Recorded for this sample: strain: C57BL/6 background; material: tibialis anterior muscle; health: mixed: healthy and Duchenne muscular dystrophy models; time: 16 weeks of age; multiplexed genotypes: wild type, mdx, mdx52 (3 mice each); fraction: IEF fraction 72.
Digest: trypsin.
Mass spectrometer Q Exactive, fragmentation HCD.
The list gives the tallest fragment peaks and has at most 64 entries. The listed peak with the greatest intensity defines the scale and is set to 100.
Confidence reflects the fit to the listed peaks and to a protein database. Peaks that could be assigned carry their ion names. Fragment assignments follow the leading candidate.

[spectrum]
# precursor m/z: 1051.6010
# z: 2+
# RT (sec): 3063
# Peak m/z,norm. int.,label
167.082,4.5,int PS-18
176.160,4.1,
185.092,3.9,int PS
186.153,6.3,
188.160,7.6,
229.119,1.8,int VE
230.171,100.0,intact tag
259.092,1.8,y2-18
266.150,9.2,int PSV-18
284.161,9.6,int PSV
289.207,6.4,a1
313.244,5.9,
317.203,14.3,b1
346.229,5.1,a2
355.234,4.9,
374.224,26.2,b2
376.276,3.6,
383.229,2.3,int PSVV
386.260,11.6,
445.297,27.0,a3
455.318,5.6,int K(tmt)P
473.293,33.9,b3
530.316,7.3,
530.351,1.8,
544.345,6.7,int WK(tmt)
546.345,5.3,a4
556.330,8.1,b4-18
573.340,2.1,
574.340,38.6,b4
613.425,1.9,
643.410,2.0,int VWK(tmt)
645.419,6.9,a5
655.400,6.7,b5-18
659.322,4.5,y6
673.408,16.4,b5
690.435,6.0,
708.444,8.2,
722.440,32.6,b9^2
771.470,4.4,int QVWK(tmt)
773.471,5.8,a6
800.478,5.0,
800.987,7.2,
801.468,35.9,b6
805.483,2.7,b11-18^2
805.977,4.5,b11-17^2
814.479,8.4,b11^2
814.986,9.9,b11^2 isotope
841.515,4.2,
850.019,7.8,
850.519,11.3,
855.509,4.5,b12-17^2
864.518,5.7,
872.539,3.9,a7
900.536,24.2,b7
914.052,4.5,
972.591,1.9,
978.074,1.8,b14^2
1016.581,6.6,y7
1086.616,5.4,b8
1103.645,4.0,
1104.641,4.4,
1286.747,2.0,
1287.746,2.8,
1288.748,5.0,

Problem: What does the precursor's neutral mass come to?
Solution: Computed: 2101.187 Da. Method: (m/z − 1.00728) × 2.

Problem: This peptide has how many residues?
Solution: A total of 15 residues.

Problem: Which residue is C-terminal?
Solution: It is glutamate (E).

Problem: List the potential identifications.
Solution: (tmt)-SGVTVQVWK(tmt)PSVVEE
Conf.: 0.99

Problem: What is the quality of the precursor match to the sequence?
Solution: Against the calculated m/z of 1051.5985, the error is +2.4 ppm.

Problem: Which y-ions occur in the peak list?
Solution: y6 and y7.

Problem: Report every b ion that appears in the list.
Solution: b1, b2, b3, b4, b5, b6, b7, b8, b9, b11 and b14.